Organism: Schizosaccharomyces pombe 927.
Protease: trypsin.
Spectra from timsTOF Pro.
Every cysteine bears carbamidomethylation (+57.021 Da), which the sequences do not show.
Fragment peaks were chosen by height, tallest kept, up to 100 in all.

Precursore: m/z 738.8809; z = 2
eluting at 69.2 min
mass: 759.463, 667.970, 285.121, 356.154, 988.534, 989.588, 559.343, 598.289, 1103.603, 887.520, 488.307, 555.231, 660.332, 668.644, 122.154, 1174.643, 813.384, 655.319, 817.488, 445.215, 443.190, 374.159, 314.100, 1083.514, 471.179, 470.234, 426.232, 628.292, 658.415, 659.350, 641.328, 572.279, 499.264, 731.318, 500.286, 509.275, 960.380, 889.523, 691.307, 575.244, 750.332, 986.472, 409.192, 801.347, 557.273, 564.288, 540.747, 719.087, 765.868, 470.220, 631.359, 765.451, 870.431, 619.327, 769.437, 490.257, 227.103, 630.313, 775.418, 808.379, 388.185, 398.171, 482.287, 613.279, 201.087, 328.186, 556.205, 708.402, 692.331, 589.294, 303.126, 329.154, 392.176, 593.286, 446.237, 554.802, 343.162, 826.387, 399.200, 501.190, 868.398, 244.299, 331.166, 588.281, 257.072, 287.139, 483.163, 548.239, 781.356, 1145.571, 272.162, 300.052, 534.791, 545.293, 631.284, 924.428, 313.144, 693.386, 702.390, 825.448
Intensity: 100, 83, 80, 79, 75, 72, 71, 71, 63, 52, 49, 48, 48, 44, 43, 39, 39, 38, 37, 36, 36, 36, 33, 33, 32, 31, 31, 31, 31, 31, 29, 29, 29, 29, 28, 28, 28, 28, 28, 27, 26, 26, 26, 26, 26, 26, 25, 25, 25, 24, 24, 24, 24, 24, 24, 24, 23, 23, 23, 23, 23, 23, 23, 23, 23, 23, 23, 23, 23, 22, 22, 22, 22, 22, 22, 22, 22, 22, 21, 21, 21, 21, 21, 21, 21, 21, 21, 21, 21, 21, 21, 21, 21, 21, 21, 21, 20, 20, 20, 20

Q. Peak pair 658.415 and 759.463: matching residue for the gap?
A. The separation is 101.048, consistent with threonine (T) at residue mass 101.048.

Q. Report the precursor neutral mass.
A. 1475.747 Da. Working: subtract the proton mass 1.00728 from the m/z, then multiply by 2.

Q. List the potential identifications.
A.
1) SGSAADTQTVADLLK (confidence 99%)

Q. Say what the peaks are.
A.
y4 488.31
y5 +A 559.34
y6 +V 658.42
y7 +T 759.46
y8 +Q 887.52
y10 +DT 1103.60
y11 +A 1174.64
b4 303.13
b4-H2O 285.12
b5-H2O 356.15
b6-H2O 471.18
b9-H2O 801.35
int. TVA 272.16

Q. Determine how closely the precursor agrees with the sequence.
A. m/z (calc) = 738.8807; error = +0.3 ppm.

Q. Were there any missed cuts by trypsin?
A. Zero.